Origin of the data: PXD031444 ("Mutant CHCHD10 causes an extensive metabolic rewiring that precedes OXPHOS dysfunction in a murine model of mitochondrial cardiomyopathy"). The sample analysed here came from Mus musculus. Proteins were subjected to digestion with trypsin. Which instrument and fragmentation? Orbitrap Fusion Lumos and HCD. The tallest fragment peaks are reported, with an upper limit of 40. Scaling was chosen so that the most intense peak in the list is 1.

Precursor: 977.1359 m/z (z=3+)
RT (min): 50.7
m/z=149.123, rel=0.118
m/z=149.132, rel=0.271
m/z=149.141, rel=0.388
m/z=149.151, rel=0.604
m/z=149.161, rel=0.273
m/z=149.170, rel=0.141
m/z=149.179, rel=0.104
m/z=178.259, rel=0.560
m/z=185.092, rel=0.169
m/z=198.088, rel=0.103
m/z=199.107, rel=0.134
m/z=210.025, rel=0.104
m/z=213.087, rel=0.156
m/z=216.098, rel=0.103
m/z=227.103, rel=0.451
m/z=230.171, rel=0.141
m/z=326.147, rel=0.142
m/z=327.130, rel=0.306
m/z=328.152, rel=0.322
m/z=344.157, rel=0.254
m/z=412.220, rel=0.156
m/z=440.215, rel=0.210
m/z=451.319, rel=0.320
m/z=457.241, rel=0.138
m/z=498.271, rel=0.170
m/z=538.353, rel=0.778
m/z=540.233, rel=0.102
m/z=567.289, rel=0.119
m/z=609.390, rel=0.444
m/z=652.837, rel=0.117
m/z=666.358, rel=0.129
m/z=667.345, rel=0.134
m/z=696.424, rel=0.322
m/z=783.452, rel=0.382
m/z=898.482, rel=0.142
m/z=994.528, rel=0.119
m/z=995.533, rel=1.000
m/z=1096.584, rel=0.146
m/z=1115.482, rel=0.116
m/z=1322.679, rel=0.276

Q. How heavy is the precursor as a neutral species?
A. Neutral mass: 2928.386 Da; formula: (m/z − 1.00728) × 3.

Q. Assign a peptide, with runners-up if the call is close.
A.
1. QSQIQVFEDGADTTSPETPDSSASK(tmtpro), 99%

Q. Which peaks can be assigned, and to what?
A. y1 (451.319); y2 (538.353); y3 (609.390); y4 (696.424); y5 (783.452); y6 (898.482); y7 (995.533); y7++ (498.271); y8 (1096.584); y10 (1322.679); b2 (216.098); b3 (344.157); b4 (457.241); y10-H2O++ (652.837); b2-H2O (198.088); b3-H2O (326.147); b3-NH3 (327.130); b4-NH3 (440.215); b5-H2O (567.289); b6-H2O (666.358); b6-NH3 (667.345); internal SP (185.092); internal TP (199.107); internal PD (213.087); internal PE (227.103); internal PET (328.152); internal PETPD (540.233)

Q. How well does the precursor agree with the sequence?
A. That is an error of +2.1 ppm, since the calculated m/z is 977.1338.

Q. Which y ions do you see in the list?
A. y1, y2, y3, y4, y5, y6, y7, y8 and y10.

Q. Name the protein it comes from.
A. Dynactin subunit 1 (Dctn1, O08788), residues 91 to 115.

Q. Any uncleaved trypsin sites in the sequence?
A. None were missed.